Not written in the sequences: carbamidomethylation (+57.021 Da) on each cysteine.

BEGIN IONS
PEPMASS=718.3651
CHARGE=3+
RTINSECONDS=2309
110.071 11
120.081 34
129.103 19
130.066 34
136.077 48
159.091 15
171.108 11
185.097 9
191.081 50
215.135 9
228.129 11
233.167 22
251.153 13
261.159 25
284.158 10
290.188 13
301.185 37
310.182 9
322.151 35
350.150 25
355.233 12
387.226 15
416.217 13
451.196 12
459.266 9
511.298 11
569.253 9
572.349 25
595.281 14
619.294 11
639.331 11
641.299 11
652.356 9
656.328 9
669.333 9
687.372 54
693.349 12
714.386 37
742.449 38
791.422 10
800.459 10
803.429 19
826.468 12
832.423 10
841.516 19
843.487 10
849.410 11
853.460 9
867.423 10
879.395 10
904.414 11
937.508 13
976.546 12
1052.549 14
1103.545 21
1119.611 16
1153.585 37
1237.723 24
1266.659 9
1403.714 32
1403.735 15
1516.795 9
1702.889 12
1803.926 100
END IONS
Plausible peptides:
* YWTWIHITDHITAVDGPK (0.99)
Modifications: none | Precursor mass error: -0.3 ppm | Matched intensity: 42% | Bonds covered: 12 of 17 | Species: Cucumis melo | Observed mass: 2152.073 Da | Stretches of unproven order: Y1-W2, T12-V14, G16-K18
Peak annotations: [(1803.926, "y16"), (687.372, "y7"), (136.077, "imm Y"), (301.185, "y3"), (1153.585, "y11"), (322.151, "a2"), (350.150, "b2"), (129.103, "y1-H2O"), (1403.735, "y13"), (159.091, "imm W"), (1052.549, "y10"), (937.508, "y9"), (416.217, "y4"), (451.196, "b3"), (1702.889, "y15"), (693.349, "y13-H2O 2+"), (110.071, "imm H"), (800.459, "y8"), (284.158, "y3-NH3"), (1266.659, "y12"), (1516.795, "y14")]

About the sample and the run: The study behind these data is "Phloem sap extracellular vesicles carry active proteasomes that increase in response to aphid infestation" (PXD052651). This sample is of Cucumis melo var. momordica origin. The study characterises the proteome of extracellular vesicles isolated from melon phloem sap and asks how it changes in response to aphid infestation. Vesicle samples from aphid-infested and non-infested plants were analysed; each run holds two pooled samples, with two runs per condition. Recorded for this sample: material: phloem sap extracellular vesicles. The digestion used trypsin. MS instrument: TripleTOF 5600.